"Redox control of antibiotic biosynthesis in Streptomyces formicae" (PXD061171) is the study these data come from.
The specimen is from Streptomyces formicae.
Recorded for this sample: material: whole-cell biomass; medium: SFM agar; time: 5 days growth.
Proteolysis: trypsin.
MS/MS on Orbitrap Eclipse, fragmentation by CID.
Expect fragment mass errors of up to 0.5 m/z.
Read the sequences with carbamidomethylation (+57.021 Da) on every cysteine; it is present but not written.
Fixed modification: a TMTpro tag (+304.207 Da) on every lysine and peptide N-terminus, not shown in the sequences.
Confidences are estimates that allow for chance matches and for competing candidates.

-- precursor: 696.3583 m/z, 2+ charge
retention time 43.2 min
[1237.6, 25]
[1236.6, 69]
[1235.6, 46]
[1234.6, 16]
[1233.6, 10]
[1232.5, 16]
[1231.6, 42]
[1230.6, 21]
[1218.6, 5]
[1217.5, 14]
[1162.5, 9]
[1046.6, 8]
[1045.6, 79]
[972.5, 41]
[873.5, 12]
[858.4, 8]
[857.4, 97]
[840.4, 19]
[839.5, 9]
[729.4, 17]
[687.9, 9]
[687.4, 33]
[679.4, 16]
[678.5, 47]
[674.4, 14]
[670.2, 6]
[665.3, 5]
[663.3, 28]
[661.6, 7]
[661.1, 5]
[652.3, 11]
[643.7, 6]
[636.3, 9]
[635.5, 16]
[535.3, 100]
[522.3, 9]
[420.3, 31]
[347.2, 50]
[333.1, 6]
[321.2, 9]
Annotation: y3 (347.2); y7 (729.4); y8 (857.4); y9 (972.5); b1 (420.3); b2 (535.3); b3 (663.3); b5 (873.5); b7 (1045.6); b9 (1217.5); y8-H2O (839.5); y8-NH3 (840.4); a3 (635.5); parent-H2O^2 (687.4); y8 M+1 (858.4); b7 M+1 (1046.6); b9 M+1 (1218.6)
Interpretation: DDQPLGDTAR, very high
Precursor mass error: +0.5 ppm | Share of listed intensity explained: 58% | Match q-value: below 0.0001 | From protein: 5-methyltetrahydropteroyltriglutamate--homocysteine methyltransferase (metE, A0A291QLD3) | Observed mass: 1390.702 Da